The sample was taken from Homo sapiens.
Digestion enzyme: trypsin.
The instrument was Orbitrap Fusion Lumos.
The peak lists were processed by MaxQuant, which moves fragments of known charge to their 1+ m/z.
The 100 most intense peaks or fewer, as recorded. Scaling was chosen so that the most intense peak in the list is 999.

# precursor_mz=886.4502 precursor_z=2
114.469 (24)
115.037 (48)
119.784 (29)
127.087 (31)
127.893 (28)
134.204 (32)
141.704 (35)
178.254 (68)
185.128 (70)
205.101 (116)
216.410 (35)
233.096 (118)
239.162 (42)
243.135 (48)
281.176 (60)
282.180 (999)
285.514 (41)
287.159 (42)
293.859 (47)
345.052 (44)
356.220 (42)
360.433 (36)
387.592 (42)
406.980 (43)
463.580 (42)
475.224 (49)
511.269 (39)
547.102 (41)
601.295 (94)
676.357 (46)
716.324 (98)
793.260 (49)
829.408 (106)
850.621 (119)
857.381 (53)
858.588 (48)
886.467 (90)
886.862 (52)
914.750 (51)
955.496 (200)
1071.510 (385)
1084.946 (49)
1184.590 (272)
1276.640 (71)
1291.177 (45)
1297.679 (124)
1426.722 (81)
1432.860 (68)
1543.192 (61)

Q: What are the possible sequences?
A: TMLELINQLDGFDPR(+10)
Conf.: 99%

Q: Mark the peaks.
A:
mz,ion
185.13,y1
205.10,a2
233.10,b2
243.14,int LE
282.18,y2
356.22,int LEL
475.22,b4
601.30,y5
716.32,y6
829.41,y7
1071.51,y9
1184.59,y10
1297.68,y11
1426.72,y12

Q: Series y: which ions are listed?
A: y1, y2, y5, y6, y7, y9, y10, y11 and y12.